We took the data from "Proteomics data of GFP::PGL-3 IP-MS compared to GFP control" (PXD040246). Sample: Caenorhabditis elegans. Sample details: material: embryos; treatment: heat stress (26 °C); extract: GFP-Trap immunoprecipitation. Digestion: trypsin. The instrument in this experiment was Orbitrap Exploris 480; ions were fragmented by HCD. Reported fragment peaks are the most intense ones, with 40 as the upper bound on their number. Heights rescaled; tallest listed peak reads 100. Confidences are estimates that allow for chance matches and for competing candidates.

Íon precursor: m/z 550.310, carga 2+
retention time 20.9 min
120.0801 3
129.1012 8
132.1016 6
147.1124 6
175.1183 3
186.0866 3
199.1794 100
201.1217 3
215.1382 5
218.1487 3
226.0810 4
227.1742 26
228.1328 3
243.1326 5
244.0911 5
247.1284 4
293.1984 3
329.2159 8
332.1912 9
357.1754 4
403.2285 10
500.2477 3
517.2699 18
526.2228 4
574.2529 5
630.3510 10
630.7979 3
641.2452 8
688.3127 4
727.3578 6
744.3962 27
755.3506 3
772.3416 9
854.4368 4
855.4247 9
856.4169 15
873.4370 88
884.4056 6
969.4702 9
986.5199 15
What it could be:
* IIENLNANAK - very strong
Mods: none | Theoretical neutral mass: 1098.6033 Da | Intensity explained: 82% | From protein: Probable uridine-cytidine kinase (B0001.4, Q17413)
Matched peaks: 129.10 is y1-H2O, 147.11 is y1, 186.09 is NA internal, 199.18 is a2, 201.12 is y2-NH3, 215.14 is IE-CO internal, 218.15 is y2, 226.08 is EN-H2O internal, 227.17 is b2, 228.13 is NL internal, 243.13 is IE internal, 244.09 is EN internal, 332.19 is y3, 357.18 is IEN internal, 403.23 is y4, 500.25 is y5-NH3, 517.27 is y5, 630.35 is y6, 744.40 is y7, 855.42 is y8-H2O, 856.42 is y8-NH3, 873.44 is y8, 986.52 is y9